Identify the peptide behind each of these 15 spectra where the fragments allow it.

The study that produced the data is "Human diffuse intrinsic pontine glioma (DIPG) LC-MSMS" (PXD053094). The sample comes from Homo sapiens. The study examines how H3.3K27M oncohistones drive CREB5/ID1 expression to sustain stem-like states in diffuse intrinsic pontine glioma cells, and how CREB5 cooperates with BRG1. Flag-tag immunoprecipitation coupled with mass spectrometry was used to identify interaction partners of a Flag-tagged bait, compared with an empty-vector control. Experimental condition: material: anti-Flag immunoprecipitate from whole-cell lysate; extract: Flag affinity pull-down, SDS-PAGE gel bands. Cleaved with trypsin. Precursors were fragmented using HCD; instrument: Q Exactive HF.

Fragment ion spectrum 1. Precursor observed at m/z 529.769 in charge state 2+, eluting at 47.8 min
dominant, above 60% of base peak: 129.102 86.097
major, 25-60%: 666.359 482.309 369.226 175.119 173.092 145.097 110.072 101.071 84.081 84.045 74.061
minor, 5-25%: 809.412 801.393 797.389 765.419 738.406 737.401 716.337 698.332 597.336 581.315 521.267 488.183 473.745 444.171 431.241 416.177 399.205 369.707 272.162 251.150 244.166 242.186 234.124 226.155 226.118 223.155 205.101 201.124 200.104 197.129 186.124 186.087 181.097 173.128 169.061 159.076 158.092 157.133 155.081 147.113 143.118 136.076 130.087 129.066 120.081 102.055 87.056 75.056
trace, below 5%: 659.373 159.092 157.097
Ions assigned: -
Interpretation: none found

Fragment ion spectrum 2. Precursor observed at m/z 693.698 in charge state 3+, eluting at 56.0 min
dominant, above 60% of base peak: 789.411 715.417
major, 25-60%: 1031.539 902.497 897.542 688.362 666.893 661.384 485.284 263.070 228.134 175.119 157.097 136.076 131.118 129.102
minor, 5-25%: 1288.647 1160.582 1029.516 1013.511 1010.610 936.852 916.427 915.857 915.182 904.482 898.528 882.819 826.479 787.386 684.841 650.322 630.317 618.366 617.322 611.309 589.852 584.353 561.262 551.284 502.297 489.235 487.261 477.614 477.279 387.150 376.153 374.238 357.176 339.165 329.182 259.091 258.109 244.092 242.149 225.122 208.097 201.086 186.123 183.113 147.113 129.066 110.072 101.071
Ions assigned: -
Interpretation: unidentified

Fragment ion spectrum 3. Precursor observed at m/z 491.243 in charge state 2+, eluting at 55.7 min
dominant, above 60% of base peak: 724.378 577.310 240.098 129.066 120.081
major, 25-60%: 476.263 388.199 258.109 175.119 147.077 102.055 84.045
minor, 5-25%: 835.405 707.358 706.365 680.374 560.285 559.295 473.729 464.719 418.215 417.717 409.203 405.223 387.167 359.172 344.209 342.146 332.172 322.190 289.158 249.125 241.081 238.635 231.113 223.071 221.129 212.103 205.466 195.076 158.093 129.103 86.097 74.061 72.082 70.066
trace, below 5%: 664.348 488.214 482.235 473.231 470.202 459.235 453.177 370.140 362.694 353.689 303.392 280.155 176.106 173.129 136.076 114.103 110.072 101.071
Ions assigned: -
Interpretation: none found

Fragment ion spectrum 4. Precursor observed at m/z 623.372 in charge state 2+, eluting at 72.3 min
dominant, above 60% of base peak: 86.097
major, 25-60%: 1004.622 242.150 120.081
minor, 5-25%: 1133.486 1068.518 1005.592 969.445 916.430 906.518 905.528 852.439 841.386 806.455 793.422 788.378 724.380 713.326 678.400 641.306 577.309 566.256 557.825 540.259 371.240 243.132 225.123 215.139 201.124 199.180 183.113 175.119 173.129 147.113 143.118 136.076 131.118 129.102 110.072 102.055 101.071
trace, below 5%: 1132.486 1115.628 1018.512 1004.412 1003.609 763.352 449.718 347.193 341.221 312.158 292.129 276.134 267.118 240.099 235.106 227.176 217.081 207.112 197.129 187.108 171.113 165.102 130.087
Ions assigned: -
Interpretation: no reliable match

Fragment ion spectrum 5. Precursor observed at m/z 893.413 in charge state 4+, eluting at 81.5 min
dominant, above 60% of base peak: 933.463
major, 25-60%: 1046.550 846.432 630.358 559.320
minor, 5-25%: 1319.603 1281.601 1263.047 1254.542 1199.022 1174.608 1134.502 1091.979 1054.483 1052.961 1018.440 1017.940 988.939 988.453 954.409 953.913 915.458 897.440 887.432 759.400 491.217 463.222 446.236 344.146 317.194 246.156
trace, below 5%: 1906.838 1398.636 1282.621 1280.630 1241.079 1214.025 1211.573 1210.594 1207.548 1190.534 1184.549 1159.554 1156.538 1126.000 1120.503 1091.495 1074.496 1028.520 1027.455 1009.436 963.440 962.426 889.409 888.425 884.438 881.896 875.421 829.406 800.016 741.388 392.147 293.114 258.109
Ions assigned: -
Interpretation: none found

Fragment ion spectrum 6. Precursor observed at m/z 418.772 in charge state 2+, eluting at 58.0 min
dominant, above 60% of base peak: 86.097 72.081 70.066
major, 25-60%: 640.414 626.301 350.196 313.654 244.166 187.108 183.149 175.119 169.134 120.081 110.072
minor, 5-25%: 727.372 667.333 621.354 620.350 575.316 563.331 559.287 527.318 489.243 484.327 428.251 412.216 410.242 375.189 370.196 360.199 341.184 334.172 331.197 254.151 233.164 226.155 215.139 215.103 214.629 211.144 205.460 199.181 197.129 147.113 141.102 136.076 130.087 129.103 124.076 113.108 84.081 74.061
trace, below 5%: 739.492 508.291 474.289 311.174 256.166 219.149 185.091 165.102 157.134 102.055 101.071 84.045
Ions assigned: -
Interpretation: unknown

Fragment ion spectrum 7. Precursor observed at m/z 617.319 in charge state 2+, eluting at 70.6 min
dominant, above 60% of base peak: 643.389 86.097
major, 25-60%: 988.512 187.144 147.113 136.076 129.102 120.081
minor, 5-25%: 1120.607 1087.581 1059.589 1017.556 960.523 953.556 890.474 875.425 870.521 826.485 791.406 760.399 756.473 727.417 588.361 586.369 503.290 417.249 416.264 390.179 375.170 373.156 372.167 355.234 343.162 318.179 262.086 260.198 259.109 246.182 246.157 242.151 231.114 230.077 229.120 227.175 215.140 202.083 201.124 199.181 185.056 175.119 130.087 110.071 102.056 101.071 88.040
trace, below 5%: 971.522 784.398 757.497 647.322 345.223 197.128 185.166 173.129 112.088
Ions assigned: -
Interpretation: no confident match

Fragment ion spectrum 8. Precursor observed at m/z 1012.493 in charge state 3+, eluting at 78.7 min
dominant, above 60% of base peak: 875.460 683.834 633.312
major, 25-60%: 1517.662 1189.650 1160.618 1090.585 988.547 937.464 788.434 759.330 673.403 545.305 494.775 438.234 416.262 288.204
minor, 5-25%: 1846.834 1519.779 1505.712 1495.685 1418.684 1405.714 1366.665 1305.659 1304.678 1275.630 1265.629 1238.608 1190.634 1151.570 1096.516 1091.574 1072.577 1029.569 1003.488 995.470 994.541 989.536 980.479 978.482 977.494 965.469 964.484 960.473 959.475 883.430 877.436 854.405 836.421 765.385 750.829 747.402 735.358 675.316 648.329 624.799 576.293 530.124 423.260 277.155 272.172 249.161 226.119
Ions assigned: -
Interpretation: no reliable match

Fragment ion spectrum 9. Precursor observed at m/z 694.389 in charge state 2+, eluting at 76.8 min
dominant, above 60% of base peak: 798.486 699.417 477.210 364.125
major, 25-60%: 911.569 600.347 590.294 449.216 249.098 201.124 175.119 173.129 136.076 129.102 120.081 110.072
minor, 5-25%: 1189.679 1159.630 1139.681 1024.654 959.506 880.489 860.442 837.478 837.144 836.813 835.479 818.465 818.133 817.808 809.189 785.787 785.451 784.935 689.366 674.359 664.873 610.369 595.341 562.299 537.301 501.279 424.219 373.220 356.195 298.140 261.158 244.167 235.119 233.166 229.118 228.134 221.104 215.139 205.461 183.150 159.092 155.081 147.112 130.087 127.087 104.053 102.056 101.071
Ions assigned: -
Interpretation: none found

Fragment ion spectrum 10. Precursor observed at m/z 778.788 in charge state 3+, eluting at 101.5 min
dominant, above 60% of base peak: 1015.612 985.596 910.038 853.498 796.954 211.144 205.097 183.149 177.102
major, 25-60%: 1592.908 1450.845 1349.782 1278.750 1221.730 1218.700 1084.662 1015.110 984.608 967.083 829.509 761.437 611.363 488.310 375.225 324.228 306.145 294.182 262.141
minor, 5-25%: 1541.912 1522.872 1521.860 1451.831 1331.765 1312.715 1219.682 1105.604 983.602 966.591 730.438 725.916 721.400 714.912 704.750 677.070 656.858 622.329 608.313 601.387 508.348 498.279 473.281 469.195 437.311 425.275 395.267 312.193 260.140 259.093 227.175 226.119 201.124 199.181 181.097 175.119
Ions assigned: 177.102 (a(2)+), 183.149 (int PL-CO), 199.181 (int LI-CO), 205.097 (b(2)+), 211.144 (int PL), 227.175 (int LI), 262.141 (y(2)+), 294.182 (int TPL-H2O), 306.145 (b(3)+), 312.193 (int TPL), 324.228 (int PLI), 375.225 (y(3)+), 425.275 (int TPLI), 437.311 (int PLIL), 488.310 (y(4)+), 498.279 (b(5)-H2O+), 508.348 (int PLILA), 601.387 (y(5)+), 611.363 (y(11)++), 725.916 (y(14)++), 730.438 (y(6)+), 761.437 (y(15)++), 796.954 (y(16)++), 829.509 (y(7)+), 853.498 (y(17)++), 910.038 (y(18)++), 966.591 (y(19)++), 985.596 (y(9)+), 1015.110 (y(20)++), 1015.612 (y(20)++ isotope), 1084.662 (y(10)+), 1221.730 (y(11)+), 1278.750 (y(12)+), 1331.765 (b(14)-H2O+), 1349.782 (b(14)+), 1450.845 (y(14)+), 1521.860 (y(15)+), 1522.872 (y(15)+ isotope), 1592.908 (y(16)+)
Interpretation: GFTPLILAATAGHVGVVEILLDK (0.99)
Taxon: Homo sapiens
Order taken from the database: G1-F2, T10-A11, G15-V16, D22-K23

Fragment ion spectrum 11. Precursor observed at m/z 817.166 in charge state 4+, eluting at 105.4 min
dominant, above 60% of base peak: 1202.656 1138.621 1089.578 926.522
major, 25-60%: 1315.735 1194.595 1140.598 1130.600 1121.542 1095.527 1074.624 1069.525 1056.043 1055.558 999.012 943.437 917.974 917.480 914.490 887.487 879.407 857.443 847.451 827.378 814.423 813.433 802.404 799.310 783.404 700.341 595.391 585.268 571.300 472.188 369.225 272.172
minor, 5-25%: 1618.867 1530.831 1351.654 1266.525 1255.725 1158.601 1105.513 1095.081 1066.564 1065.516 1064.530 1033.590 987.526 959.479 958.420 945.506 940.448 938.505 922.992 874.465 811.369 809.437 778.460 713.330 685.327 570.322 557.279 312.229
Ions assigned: 312.229 (b(3)+), 472.188 (int PMEN), 571.300 (y(4)+), 585.268 (int PMENI), 700.341 (y(5)+), 713.330 (int PMENIQ), 783.404 (b(7)+), 809.437 (y(13)++), 813.433 (y(6)+), 917.480 (y(15)++), 917.974 (y(15)++ isotope), 926.522 (y(7)+), 999.012 (y(16)++), 1064.530 (y(17)++), 1089.578 (y(8)+), 1121.542 (y(18)++), 1202.656 (y(9)+), 1315.735 (y(10)+), 1530.831 (y(12)+)
Interpretation: VVIPMENIQNMYSESSQLLYLLEHTWK (0.99)
Taxon: Homo sapiens
Order taken from the database: V1-I3, P4-N7, I8-Q9, S13-E14, S16-Q17, H24-K27

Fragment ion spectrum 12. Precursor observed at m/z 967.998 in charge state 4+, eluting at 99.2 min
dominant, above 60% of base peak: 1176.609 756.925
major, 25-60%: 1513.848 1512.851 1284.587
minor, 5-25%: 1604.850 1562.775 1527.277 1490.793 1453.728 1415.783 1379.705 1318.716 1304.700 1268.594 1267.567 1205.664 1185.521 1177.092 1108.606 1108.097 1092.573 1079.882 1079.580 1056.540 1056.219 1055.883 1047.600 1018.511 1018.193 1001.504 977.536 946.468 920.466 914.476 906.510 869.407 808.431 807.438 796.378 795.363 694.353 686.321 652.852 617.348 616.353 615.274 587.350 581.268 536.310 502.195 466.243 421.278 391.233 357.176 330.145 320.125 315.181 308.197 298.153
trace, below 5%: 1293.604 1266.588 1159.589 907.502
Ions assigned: 320.125 (int FGD), 330.145 (b(3)-H2O+), 357.176 (int GDLA), 391.233 (y(3)+), 502.195 (b(5)-H2O+), 615.274 (b(6)-H2O+), 616.353 (y(5)+), 652.852 (y(11)++), 686.321 (b(7)-H2O+), 946.468 (b(9)-H2O+), 977.536 (y(17)-H2O++), 1018.193 (y(26)+++), 1055.883 (y(27)+++), 1056.219 (y(27)+++ isotope), 1079.580 (y(19)++), 1108.097 (y(20)++), 1108.606 (y(20)++ isotope), 1159.589 (y(10)-NH3+), 1176.609 (y(10)+), 1304.700 (y(11)+), 1379.705 (y(24)++), 1490.793 (y(12)+)
Interpretation: EAFGDLALFFYDQHGGEVIGVLWKPTSFQPQPFK (0.90)
Taxon: Homo sapiens
Order taken from the database: E1-A7, Y11-H14, G16-L22, P25-Q29, P30-Q31, P32-K34

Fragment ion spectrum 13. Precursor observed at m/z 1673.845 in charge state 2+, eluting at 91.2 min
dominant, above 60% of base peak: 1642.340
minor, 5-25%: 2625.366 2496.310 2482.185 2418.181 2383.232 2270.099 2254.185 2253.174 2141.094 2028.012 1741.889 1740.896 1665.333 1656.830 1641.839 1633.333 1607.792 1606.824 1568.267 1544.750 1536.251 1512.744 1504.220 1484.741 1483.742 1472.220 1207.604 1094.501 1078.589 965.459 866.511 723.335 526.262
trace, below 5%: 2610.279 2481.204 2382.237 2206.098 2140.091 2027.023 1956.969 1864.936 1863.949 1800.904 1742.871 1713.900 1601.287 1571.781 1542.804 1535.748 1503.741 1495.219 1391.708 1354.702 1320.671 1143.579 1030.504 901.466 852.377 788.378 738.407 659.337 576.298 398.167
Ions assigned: 398.167 (int PNGE), 526.262 (int PNGEK), 576.298 (y(5)+), 659.337 (y(6)-CH4SO+), 723.335 (y(6)+), 738.407 (b(7)+), 788.378 (y(7)-CH4SO+), 852.377 (y(7)+), 866.511 (b(8)+), 901.466 (y(8)-CH4SO+), 965.459 (y(8)+), 1030.504 (y(9)-CH4SO+), 1078.589 (b(10)+), 1094.501 (y(9)+), 1207.604 (y(10)+), 1320.671 (y(11)+), 1354.702 (b(12)+), 1391.708 (y(12)+), 1483.742 (b(13)+), 1484.741 (b(13)+ isotope), 1495.219 (y(27)-NH3++), 1535.748 (b(28)-NH3++), 1536.251 (b(28)-NH3++ isotope), 1542.804 (y(14)-CH4SO+), 1641.839 (parent-CH4SO++), 1665.333 (parent-NH3++), 1740.896 (b(16)+), 1741.889 (b(16)+ isotope), 1863.949 (y(17)+), 2027.023 (b(19)+), 2028.012 (b(19)+ isotope), 2140.091 (b(20)+), 2141.094 (b(20)+ isotope), 2253.174 (b(21)+), 2254.185 (b(21)+ isotope), 2382.237 (b(22)+), 2383.232 (b(22)+ isotope), 2481.204 (y(22)+)
Interpretation: IVKPNGEKPDEFESGISQALLELEM(ox)NSDLK (0.99)
Taxon: Homo sapiens
Order taken from the database: I1-E7, P9-D10, E11-F12, S14-I16, S17-Q18, N26-K30

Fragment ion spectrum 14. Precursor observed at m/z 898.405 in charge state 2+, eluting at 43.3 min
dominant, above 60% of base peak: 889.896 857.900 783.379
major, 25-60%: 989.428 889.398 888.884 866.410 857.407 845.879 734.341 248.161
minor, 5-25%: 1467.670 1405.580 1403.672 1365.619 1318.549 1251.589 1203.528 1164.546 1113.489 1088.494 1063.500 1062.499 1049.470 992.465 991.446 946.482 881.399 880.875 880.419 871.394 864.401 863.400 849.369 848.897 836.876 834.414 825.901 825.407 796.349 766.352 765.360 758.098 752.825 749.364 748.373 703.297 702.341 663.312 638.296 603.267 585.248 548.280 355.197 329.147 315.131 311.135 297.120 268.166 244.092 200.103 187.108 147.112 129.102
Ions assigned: 129.102 (y(1)-H2O+), 147.112 (y(1)+), 200.103 (b(2)+), 248.161 (y(2)+), 311.135 (b(3)-H2O+), 329.147 (b(3)+), 355.197 (int PEK), 702.341 (y(12)-CH4SO++), 734.341 (y(12)++), 866.410 (parent-CH4SO++), 889.398 (parent-H2O++), 889.896 (parent-NH3++), 1113.489 (y(9)+), 1403.672 (y(12)-CH4SO+), 1467.670 (y(12)+)
Interpretation: QAEPEKEDIM(ox)VM(ox)DTK (0.90)
Taxon: Homo sapiens
Order taken from the database: Q1-A2, P4-K6, E7-D13

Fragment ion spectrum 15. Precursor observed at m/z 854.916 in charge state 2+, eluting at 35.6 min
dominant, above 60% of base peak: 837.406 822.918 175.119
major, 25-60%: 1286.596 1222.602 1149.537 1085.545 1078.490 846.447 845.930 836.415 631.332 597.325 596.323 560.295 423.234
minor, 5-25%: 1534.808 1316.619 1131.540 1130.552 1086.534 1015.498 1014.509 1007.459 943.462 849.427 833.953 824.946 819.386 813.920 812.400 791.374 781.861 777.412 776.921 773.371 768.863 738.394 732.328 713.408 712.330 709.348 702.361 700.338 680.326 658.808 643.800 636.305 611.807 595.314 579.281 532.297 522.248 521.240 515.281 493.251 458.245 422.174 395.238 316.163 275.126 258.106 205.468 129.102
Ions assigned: 129.102 (y(1)-H2O+), 395.238 (a(4)+), 423.234 (b(4)+), 515.281 (y(5)-CH4SO+), 532.297 (a(5)+), 560.295 (b(5)+), 579.281 (y(5)+), 631.332 (b(6)+), 643.800 (y(12)++), 658.808 (b(13)++), 680.326 (y(13)-CH4SO++), 702.361 (b(7)+), 712.330 (y(13)++), 732.328 (b(14)++), 768.863 (y(14)++), 781.861 (b(15)++), 822.918 (parent-CH4SO++), 849.427 (b(8)+), 943.462 (y(9)-CH4SO+), 1007.459 (y(9)+), 1078.490 (y(10)+), 1130.552 (b(11)+), 1149.537 (y(11)+), 1222.602 (y(12)-CH4SO+), 1286.596 (y(12)+), 1316.619 (b(13)+)
Interpretation: TALHHAAFSGHGEM(ox)VK (0.99)
Taxon: Homo sapiens
Order taken from the database: T1-A2, S9-H11, G12-E13